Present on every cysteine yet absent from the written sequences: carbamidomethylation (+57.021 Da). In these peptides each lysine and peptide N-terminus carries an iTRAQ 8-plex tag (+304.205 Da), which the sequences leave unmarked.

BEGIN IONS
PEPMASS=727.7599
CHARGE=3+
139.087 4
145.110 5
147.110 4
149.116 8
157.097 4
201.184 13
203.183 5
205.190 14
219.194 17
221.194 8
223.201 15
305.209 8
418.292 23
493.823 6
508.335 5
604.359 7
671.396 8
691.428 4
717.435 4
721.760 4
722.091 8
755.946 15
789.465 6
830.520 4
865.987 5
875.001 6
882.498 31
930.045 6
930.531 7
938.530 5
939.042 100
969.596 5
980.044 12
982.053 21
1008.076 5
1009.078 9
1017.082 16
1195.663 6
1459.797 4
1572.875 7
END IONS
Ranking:
#1 LGELLRPLNAEYGK - 0.90
Modified residues: only the fixed ones
Molecular formula: C85[13C]14H165N25[15N]2O27
Theoretical neutral mass: 2180.2779 Da
Matched intensity: 33%
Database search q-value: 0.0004
Source protein: Photosystem II reaction center protein H (psbH, A0T0A9)
Measured neutral mass: 2180.258 Da
Assigned peaks: tag ion (305.209), b1 (418.292), b6(2+) (493.823), y2 (508.335), b3 (604.359), y3 (671.396), b10(2+) (691.428), b4 (717.435), precursor-18(3+) (721.760), precursor-17(3+) (722.091), b11(2+) (755.946), y11(2+) (789.465), b5 (830.520), b13(2+) (865.987), y13(2+) (882.498), b6-17 (969.596), y8 (1195.663)

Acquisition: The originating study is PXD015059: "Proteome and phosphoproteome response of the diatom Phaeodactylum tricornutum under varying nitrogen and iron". Sample source (organism): Phaeodactylum tricornutum. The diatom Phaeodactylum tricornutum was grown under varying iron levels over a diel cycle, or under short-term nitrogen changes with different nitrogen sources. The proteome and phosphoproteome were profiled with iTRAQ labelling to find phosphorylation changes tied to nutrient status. Sample conditions: material: cells. Peptides were produced with trypsin as the protease. The mass spectrometer was LTQ Orbitrap Velos.